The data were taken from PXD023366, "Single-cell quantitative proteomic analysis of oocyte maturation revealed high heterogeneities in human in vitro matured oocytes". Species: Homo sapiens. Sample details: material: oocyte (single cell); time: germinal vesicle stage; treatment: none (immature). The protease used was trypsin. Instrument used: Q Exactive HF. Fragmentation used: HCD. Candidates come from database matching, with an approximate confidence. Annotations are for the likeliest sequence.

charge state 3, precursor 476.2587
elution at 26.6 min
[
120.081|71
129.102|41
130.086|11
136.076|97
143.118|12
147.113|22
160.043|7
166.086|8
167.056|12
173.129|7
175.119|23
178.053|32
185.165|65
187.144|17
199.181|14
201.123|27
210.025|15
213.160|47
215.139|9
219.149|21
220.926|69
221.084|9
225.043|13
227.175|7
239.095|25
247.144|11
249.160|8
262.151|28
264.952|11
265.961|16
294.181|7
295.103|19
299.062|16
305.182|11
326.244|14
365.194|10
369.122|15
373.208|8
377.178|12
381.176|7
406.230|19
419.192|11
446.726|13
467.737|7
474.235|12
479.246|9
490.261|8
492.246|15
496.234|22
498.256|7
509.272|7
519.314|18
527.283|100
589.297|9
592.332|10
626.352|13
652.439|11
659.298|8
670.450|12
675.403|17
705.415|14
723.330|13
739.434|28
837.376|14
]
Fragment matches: 147.11 is y1 +K, 305.18 is y3 +SA, 406.23 is y4 +T, 519.31 is y5 +I, 675.40 is y7 +GV, 492.25 is b4, 589.30 is b5 +P, 129.10 is y1-18, 130.09 is y1-17, 201.12 is y2-17, 474.24 is b4-18, 120.08 is imm. F, 136.08 is imm. Y
Match: KEFSPYGVITSAK (99%)
Share of listed intensity explained: 29% | Bonds covered: 7 of 12 | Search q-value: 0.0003 | Protein match: Polyadenylate-binding protein 1-like (PABPC1L, Q4VXU2) | Location: 312-324 | Protein's organism: Homo sapiens | Residues whose order the peaks leave open: K1-S4, G7-V8, S11-A12
Looks chimeric with: VLLVPGPEK, 2+, precursor 476.30. Ions: 213.16 is b2, 326.24 is b3, 373.21 is y3, 527.28 is y5, 626.35 is y6, 739.43 is y7